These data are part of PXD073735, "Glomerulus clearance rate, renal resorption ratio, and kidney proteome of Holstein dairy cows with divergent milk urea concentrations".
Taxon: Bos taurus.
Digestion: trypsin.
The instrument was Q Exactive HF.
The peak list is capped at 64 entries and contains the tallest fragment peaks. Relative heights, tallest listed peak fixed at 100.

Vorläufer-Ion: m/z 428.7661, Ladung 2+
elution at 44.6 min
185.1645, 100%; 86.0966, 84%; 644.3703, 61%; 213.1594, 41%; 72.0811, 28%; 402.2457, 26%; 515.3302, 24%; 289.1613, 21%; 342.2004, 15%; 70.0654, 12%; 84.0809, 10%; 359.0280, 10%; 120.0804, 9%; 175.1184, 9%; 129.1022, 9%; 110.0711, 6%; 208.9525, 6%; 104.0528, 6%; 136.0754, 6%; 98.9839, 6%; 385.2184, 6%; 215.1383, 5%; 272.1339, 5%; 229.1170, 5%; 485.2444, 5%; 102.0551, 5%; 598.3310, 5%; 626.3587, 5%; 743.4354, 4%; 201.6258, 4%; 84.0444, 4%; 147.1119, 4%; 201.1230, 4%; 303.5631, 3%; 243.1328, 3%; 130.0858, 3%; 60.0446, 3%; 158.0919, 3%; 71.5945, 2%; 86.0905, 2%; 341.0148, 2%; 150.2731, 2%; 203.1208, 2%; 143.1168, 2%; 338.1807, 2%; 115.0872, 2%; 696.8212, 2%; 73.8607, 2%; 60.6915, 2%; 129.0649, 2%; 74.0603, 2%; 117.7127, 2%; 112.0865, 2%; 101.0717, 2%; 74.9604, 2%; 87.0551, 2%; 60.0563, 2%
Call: LVEIIGGR 0.99
Modifications: none | Molecular formula: C38H69N11O11 | Calculated mass: 855.5178 Da | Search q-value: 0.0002 | From protein: Ethylmalonyl-CoA decarboxylase (ECHDC1, Q2HJD5) | Protein's organism: Bos taurus | Measured neutral mass: 855.518 Da | Residues whose order the peaks leave open: none
Peak identities: 185.16 (a2), 86.10 (imm(L/I)), 644.37 (y6), 213.16 (b2), 72.08 (imm(V)), 402.25 (y4), 515.33 (y5), 289.16 (y3), 342.20 (b3), 175.12 (y1), 385.22 (y4-NH3), 215.14 (int EI-CO), 272.13 (y3-NH3), 229.12 (int VE), 102.06 (imm(E)), 626.36 (y6-H2O), 743.44 (y7), 201.63 (y4++), 84.04 (imm(E-H2O)), 201.12 (int VE-CO), 243.13 (int EI), 158.09 (y1-NH3), 112.09 (imm(R-NH3))